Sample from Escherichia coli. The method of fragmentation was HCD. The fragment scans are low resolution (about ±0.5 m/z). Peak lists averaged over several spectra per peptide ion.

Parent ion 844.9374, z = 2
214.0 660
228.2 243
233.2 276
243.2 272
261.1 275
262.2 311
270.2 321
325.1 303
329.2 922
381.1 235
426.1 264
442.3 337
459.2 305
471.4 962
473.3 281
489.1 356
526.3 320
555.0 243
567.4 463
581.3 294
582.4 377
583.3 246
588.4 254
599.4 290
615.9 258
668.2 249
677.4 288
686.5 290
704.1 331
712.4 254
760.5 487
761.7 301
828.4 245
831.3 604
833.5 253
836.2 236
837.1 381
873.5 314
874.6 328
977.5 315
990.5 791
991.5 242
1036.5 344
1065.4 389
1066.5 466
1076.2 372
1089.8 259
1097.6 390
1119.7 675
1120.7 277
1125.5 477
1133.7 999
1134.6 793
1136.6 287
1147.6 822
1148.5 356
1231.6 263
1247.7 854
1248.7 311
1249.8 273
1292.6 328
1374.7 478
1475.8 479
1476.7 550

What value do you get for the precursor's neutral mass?
1687.860 Da, obtained as 2 × (m/z − 1.00728).

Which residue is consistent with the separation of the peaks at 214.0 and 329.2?
The distance between the peaks is 115.2, which fits the residue mass of aspartate (D), 115.0.

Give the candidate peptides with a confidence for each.
NVDIQEFMIQPVGAK
ID confidence: 99%
Runners-up: nothing close

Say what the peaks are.
214.0 [b2], 329.2 [b3], 442.3 [b4], 471.4 [y5], 599.4 [y6], 712.4 [y7], 828.4 [b7-H2O], 836.2 [prec-H2O(2+)], 977.5 [b8], 990.5 [y9], 991.5 [y9 13C], 1119.7 [y10], 1120.7 [y10 13C], 1247.7 [y11], 1248.7 [y11 13C], 1475.8 [y13], 1476.7 [y13 13C]

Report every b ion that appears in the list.
b2, b3, b4 and b8.

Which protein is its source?
Enolase (eno, P0A6P9), residues 163 to 177.

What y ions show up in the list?
y5, y6, y7, y9, y10, y11 and y13.

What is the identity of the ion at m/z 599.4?
The signal at m/z 599.4 is annotated y6: the last 6 residues (QPVGAK), charge 1+.